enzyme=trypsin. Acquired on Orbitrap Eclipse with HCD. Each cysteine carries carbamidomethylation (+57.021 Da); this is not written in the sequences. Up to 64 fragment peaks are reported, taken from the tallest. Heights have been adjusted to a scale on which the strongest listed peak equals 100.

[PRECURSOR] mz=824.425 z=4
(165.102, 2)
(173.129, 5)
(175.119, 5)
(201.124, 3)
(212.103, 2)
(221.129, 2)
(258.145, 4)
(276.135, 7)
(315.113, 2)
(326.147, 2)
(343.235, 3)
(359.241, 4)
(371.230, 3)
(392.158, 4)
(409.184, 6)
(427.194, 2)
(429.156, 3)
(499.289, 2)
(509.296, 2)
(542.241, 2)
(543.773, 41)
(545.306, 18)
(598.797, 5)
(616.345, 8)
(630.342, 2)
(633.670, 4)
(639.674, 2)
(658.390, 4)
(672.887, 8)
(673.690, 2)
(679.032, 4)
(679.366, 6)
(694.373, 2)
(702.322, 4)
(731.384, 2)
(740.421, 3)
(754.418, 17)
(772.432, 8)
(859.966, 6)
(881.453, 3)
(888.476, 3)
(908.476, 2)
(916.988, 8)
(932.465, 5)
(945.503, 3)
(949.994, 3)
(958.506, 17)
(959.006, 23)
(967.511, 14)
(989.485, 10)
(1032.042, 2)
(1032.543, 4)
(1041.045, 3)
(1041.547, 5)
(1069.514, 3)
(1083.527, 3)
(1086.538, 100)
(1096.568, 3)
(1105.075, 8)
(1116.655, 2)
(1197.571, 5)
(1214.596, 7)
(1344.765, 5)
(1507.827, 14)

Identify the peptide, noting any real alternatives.
SIGIQKPVGHVDIYPNGGTFQPGCNIGEAIR (confidence 99%)

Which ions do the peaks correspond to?
y1 +R = 175.119 | y3 +AI = 359.241 | y5 +GE = 545.306 | y6 +I = 658.390 | y7 +N = 772.432 | y8 +C = 932.465 | y9 +G = 989.485 | y10 +P = 1086.538 | y10²⁺ = 543.773 | y11 +Q = 1214.596 | b2 +SI = 201.124 | b3 +G = 258.145 | b4 +I = 371.230 | b5 +Q = 499.289 | b10²⁺ = 509.296 | b11 +V = 1116.655 | b12²⁺ +D = 616.345 | b13 +I = 1344.765 | b13²⁺ = 672.887 | b14 +Y = 1507.827 | b14²⁺ = 754.418 | b16²⁺ +PN = 859.966 | b17²⁺ +G = 888.476 | b18²⁺ +G = 916.988 | b19²⁺ +T = 967.511 | b20²⁺ +F = 1041.045 | b20³⁺ = 694.373 | b21²⁺ +Q = 1105.075 | y10-NH3 = 1069.514 | y11-NH3 = 1197.571 | y11-H2O²⁺ = 598.797 | b18-NH3²⁺ = 908.476 | b19-H2O²⁺ = 958.506 | b19-NH3²⁺ = 959.006 | b20-H2O²⁺ = 1032.042 | b21-NH3²⁺ = 1096.568 | a2 = 173.129 | a4 = 343.235 | int PN = 212.103 | int FQ = 276.135 | int PGC = 315.113 | int PNGG = 326.147 | int GHVD = 409.184 | int PNGGT = 427.194 | int PGCN = 429.156 | int PGCNI = 542.241 | b20-H2O²⁺ isotope = 1032.543 | b20²⁺ isotope = 1041.547

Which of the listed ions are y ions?
y1, y3, y5, y6, y7, y8, y9, y10 and y11.

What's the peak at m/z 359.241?
m/z 359.241 is y3: the last 3 residues (AIR), charge 1+.

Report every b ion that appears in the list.
b2, b3, b4, b5, b10, b11, b12, b13, b14, b16, b17, b18, b19, b20 and b21.